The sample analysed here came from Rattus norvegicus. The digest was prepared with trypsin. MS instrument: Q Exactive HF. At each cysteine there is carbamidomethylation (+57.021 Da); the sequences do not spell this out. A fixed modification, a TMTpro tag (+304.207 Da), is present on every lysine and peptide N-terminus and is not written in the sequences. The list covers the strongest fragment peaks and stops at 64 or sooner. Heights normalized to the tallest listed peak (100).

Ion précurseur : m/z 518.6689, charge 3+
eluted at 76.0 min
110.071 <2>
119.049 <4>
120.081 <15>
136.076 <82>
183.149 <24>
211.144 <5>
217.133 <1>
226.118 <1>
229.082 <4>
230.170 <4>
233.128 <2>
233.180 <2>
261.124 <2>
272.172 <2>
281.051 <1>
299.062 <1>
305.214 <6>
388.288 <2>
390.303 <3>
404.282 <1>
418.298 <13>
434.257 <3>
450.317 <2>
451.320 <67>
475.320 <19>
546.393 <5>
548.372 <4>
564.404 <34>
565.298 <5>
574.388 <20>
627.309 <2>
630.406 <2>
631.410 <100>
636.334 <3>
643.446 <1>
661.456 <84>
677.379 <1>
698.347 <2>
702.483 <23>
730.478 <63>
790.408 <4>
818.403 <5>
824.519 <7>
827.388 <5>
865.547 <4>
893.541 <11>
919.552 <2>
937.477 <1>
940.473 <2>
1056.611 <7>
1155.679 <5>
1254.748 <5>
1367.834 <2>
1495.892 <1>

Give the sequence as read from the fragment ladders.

The 3+ precursor ion, m/z 518.6689, has neutral mass 1552.985 Da.

For the y series, read from the C-terminus and start from water plus a proton (19.018):
y1 451.320: +432.302 = K(+304.21)
y2 564.404: +113.084 = L/I
y3 661.456: +97.052 = P
y4 824.519: +163.063 = Y
Intact peptide (MH+) less the final y ion: 729.47 = a gap (residues unknown)

b series, read from the N-terminus, beginning at a proton (1.007):
b1 418.298: +417.291 = L/I with the terminal +304.21
b2 475.320: +57.022 = G
b3 574.388: +99.068 = V
b4 631.410: +57.022 = G
b5 730.478: +99.068 = V
b6 893.541: +163.063 = Y
MH+ minus water minus the last b ion: 642.44 = a gap (residues unknown)

Match: LGVGVYPIK, calculated mass 1552.984 Da. The ladders do not distinguish L from I.

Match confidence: 99%
Ions assigned:
y1 +K 451.320
y2 +I 564.404
y3 +P 661.456
y4 +Y 824.519
b1 +L 418.298
b2 +G 475.320
b3 +V 574.388
b4 +G 631.410
b5 +V 730.478
b6 +Y 893.541
y3-H2O 643.446
a1 390.303
a3 546.393
a5 702.483
a6 865.547
int PI-CO 183.149
int PI 211.144
int YP-CO 233.128
int YP 261.124
Imm-Y 136.076
tag ion 305.214